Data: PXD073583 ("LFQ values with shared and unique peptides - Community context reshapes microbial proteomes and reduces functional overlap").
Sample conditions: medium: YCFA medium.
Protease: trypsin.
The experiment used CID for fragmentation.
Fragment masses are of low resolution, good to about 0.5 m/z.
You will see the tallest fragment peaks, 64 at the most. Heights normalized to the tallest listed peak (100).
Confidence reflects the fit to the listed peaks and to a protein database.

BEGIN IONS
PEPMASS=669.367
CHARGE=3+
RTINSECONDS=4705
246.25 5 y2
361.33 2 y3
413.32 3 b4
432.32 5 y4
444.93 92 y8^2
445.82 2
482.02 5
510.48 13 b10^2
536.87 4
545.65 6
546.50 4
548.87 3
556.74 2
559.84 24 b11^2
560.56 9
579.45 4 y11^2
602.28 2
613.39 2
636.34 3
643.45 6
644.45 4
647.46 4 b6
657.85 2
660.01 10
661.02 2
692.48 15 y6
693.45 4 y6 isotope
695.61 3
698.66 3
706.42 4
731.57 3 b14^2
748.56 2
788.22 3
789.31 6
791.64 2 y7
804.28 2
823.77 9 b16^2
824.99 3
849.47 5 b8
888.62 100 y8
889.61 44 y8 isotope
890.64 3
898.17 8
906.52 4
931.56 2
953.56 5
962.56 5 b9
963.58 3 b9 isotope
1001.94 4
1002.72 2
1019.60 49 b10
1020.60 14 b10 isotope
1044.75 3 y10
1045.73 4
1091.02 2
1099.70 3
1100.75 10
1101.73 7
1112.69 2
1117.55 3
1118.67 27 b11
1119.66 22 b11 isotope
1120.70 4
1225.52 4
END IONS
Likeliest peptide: VLAESFSDLGVPVFLADVK
Confidence: 99%
Chemical formula: C94H148N20O28; Monoisotopic mass: 2005.0772 Da; Explained intensity: 74%; Protein match: Helicase HerA-like C-terminal domain-containing protein (SAMN02745229_01983, A0A1M5Z3N8); Location: 45-63; Measured neutral mass: 2005.079 Da; Order taken from the database: V1-E4, S5-F6, S7-D8, V18-K19